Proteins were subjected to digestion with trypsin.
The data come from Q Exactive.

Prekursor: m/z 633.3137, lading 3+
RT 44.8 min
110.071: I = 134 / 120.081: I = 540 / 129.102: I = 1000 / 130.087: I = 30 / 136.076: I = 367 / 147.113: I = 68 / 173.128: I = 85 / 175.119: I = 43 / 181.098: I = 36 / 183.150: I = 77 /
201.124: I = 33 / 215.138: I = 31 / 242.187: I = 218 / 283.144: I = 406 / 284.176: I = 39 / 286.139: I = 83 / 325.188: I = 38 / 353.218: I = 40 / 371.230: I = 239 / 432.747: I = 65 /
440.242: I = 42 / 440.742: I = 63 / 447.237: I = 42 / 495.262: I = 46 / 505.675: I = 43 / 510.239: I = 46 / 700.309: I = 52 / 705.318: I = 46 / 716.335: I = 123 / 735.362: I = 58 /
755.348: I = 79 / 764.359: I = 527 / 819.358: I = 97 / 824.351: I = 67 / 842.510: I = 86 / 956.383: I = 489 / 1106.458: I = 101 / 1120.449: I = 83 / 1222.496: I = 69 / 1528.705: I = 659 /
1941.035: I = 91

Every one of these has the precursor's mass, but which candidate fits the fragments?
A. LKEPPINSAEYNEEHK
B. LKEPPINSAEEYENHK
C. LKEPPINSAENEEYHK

The answer is C, LKEPPINSAENEEYHK. Totals of matched b and y ions: 8 for A, 8 for B and 10 for C.

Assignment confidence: 99%
Interpreted peaks: y_1+ = 147.113; y_2+ = 284.176; y_3+ = 447.237; y_5+ = 705.318; y_6+ = 819.358; y_9+ = 1106.458; y_13++ = 764.359; b_2+ = 242.187; b_3+ = 371.230; b_8++ = 440.242; y_1-H2O+ = 129.102; y_1-NH3+ = 130.087; y_13-H2O++ = 755.348; b_3-H2O+ = 353.218; PIN internal = 325.188; immonium H = 110.071; immonium Y = 136.076